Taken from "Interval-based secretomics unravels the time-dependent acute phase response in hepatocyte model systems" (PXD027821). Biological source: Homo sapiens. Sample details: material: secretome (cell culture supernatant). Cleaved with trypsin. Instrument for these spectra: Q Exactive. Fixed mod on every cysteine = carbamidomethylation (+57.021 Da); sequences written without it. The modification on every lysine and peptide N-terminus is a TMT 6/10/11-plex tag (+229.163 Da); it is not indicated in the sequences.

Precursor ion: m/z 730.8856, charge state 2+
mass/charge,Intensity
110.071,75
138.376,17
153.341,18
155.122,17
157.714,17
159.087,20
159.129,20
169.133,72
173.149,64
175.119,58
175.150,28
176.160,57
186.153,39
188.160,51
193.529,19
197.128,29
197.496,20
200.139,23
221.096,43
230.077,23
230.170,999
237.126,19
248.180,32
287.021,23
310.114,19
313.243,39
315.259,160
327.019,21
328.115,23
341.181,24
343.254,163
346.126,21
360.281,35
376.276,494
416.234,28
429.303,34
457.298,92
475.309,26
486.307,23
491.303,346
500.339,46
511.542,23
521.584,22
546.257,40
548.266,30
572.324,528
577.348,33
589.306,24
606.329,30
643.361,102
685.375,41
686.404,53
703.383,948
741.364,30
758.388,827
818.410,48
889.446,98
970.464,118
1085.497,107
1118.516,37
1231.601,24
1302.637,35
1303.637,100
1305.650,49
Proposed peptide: LNDADPDDK
ID confidence: near certain, 99%
Mods: only the fixed ones
Monoisotopic mass: 1459.7560 Da
Intensity explained: 78%
Bonds covered: 8 of 8
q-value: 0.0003
Species: Homo sapiens
Residues whose order the peaks leave open: none
Labelled peaks: 376.276: y1+ | 491.303: y2+ | 606.329: y3+ | 703.383: y4+ | 818.410: y5+ | 889.446: y6+ | 1118.516: y8+ | 343.254: b1+ | 457.298: b2+ | 572.324: b3+ | 643.361: b4+ | 758.388: b5+ | 970.464: b7+ | 1085.497: b8+ | 589.306: y3-NH3+ | 685.375: y4-H2O+ | 741.364: b5-NH3+ | 315.259: a1+ | 429.303: a2+ | 230.077: ND internal | 328.115: DPD internal | 230.170: tag ion